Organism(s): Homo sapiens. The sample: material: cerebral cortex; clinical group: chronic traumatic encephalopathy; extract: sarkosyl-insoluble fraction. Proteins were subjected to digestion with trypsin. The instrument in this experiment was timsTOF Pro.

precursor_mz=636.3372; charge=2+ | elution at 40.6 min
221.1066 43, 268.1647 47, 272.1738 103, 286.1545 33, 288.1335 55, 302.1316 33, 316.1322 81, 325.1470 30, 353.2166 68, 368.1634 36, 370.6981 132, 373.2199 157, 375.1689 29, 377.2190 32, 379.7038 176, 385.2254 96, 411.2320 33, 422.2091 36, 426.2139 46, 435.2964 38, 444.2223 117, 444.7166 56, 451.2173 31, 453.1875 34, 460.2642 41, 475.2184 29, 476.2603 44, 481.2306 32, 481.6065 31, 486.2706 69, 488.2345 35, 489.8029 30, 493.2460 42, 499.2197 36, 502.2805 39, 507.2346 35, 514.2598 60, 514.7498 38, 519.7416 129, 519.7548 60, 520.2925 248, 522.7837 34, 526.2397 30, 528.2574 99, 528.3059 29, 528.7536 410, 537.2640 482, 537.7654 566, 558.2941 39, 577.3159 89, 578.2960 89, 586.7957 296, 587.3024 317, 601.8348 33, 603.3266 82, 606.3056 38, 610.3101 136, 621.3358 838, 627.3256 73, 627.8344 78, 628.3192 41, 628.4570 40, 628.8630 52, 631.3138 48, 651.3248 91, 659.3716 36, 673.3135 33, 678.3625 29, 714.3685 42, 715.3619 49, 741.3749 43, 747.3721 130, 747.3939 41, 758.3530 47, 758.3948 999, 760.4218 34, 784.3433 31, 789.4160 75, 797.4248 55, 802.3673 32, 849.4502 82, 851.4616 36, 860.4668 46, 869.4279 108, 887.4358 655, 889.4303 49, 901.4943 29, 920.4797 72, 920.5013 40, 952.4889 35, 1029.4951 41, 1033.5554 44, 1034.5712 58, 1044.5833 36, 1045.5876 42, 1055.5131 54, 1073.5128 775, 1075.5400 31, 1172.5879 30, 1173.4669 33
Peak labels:
m/z 272.1738: y2
m/z 373.2199: y3
m/z 520.2925: y4
m/z 621.3358: y5
m/z 758.3948: y6
m/z 379.7038: y6++
m/z 887.4358: y7
m/z 444.2223: y7++
m/z 1073.5128: y8
m/z 537.2640: y8++
m/z 1172.5879: y9
m/z 586.7957: y9++
m/z 385.2254: b3
m/z 514.2598: b4
m/z 651.3248: b5
m/z 502.2805: y4-H2O
m/z 603.3266: y5-H2O
m/z 741.3749: y6-NH3
m/z 370.6981: y6-H2O++
m/z 869.4279: y7-H2O
m/z 1055.5131: y8-H2O
m/z 528.2574: y8-H2O++
m/z 528.7536: y8-NH3++
m/z 486.2706: a4
m/z 627.3256: p-H2O++
m/z 286.1545: internal-VW
m/z 288.1335: internal-WE-CO
m/z 316.1322: internal-WE
m/z 453.1875: internal-WEH
m/z 537.7654: y8++ M+1
m/z 587.3024: y9++ M+1
Best candidate: VVWEHTFTPR, 99%
PTMs: none; Theoretical neutral mass: 1270.6459 Da; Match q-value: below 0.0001; Protein match: Nck-associated protein 1 (NCKAP1, Q9Y2A7); Residues: 696-705; Species: Homo sapiens; Termini: one end was not made by the enzyme; Order not fixed by the main ion series: P9-R10